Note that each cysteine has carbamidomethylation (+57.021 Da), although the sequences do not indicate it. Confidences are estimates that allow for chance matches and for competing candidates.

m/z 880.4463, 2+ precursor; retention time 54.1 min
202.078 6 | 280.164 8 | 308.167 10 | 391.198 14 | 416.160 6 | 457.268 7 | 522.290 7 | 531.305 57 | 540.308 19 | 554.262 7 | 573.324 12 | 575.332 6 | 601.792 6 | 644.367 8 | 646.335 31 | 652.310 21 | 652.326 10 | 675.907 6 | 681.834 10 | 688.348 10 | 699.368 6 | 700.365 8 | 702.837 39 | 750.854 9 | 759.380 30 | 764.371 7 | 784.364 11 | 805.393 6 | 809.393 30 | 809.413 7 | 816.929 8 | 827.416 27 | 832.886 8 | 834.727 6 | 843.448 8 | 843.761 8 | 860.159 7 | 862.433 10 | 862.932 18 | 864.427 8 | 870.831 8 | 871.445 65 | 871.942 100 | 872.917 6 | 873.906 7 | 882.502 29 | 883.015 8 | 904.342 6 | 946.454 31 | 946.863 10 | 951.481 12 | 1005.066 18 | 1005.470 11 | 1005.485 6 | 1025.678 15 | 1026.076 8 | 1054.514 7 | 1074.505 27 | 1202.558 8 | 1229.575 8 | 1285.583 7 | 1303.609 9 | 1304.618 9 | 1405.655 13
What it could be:
1. ELLTTQQHYDWGLR (99%)
Chemical formula: C79H118N22O24 | Bonds covered: 9 of 13 | Precursor neutral mass: 1758.878 Da
Fragment assignments:
  531.305 y4
  646.335 y5
  809.393 y6
  946.454 y7
  1074.505 y8
  1202.558 y9
  601.792 y9(2+)
  1303.609 y10
  652.310 y10(2+)
  702.837 y11(2+)
  759.380 y12(2+)
  457.268 b4
  951.481 b8
  1229.575 b10
  1285.583 y10-18
  750.854 y12-17(2+)
  540.308 b5-18
  871.445 prec-18(2+)
  871.942 prec-17(2+)
  1304.618 y10+i

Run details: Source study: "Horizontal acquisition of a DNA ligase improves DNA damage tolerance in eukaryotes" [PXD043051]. The sample comes from Adineta vaga. The sample: material: whole animal soluble protein extract. Protease for the digest: trypsin. Spectra were acquired on timsTOF Pro.